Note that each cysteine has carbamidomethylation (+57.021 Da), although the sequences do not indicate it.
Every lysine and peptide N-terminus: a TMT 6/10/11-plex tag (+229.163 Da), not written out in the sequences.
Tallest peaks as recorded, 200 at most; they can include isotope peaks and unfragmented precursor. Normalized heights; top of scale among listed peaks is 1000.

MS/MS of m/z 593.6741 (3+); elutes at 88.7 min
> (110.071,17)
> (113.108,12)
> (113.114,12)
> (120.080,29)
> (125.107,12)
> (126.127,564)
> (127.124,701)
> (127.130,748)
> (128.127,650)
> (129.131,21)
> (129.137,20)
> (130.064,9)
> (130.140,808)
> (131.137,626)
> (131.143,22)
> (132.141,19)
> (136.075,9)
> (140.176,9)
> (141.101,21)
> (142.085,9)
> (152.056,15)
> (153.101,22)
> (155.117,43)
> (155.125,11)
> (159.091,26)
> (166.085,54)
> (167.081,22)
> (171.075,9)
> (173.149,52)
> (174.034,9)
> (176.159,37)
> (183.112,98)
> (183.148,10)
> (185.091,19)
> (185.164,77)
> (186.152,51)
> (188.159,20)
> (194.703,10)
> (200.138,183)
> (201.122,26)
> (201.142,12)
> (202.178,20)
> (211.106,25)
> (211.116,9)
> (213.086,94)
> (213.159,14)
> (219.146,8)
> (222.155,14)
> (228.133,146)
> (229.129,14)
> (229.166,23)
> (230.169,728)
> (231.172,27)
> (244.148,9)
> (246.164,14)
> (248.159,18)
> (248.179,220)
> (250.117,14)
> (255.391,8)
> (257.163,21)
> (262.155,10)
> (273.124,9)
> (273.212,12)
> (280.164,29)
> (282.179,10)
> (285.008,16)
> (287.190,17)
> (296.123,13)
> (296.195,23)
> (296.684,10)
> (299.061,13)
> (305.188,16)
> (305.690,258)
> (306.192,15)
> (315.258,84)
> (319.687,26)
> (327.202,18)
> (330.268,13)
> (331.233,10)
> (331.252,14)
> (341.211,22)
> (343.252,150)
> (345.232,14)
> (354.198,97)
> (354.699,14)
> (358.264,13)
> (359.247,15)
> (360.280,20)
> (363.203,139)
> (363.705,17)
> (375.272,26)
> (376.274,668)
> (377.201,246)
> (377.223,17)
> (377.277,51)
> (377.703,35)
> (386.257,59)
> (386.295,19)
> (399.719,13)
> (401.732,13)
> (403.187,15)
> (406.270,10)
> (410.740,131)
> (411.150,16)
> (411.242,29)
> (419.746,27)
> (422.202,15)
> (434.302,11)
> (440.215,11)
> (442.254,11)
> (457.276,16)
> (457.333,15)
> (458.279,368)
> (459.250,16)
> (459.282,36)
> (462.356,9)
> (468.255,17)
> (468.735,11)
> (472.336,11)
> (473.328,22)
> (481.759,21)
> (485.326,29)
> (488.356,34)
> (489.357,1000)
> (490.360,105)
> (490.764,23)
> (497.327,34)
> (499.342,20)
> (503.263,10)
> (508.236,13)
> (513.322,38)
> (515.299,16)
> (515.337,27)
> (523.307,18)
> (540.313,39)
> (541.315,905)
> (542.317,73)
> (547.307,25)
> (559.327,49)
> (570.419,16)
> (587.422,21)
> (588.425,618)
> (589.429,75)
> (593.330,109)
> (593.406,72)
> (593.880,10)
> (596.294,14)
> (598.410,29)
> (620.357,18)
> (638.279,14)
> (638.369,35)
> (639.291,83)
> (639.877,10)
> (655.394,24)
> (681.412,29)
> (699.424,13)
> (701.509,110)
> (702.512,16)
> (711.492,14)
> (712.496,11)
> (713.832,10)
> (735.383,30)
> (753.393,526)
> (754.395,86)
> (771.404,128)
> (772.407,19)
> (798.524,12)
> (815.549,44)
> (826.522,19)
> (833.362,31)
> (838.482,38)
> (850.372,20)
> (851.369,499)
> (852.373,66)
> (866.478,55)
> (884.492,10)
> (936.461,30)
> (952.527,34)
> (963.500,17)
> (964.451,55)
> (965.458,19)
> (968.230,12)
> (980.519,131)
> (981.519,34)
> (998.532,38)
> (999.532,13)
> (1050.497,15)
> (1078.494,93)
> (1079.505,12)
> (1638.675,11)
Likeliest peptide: LDT(+79.97)PDINIVLK
P(correct): 99%
Elemental formula: C72[13C]8H138N15[15N]2O25P; Cleavages seen: 9 of 10; Protein match: NK-tumor recognition protein (NKTR, P30414); Location: 1153-1163; Organism: Homo sapiens; Precursor neutral mass: 1778.000 Da; Residues the ladder does not order: P4-D5
Fragment ions: reporter ion (126.13); reporter ion (127.12); reporter ion (127.13); reporter ion (128.13); reporter ion (129.13); reporter ion (129.14); reporter ion (130.14); reporter ion (131.14); reporter ion (131.14); reporter ion isotope (132.14); internal-PD-CO (185.09); internal-IV-CO (185.16); internal-IN-CO (200.14); internal-IN-CO isotope (201.14); internal-PD (213.09); internal-IV (213.16); internal-IN (228.13); tag ion (230.17); tag ion isotope (231.17); a1 (315.26); internal-NIV (327.20); b1 (343.25); y1-H2O (358.26); y1-NH3 (359.25); y1 (376.27); y1 isotope (377.28); internal-PDIN (440.22); b2 (458.28); b2 isotope (459.28); y2-NH3 (472.34); y2 (489.36); y2 isotope (490.36); b3-H3PO4 (541.32); b3-H3PO4 isotope (542.32); y3-H2O (570.42); y3 (588.43); y3 isotope (589.43); b4-H3PO4 (638.37); b3 (639.29); y4 (701.51); y4 isotope (702.51); b5-H3PO4 (753.39); b5-H3PO4 isotope (754.40); y5-NH3 (798.52); y5 (815.55); b5-H2O (833.36); b5 (851.37); b5 isotope (852.37); b6-H3PO4 (866.48); a6 (936.46); b6 (964.45); b6 isotope (965.46); b7-H3PO4 (980.52); b7-H3PO4 isotope (981.52); a7 (1050.50); b7 (1078.49); b7 isotope (1079.51)

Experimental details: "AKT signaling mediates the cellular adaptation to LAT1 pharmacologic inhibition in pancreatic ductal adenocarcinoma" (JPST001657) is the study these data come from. The specimen is from Homo sapiens. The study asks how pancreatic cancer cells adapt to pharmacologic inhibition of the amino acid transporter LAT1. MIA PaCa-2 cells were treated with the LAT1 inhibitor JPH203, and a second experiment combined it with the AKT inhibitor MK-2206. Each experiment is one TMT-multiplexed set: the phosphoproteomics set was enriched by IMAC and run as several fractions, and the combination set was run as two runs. Protease used: trypsin. Mass spectrometer: Q Exactive.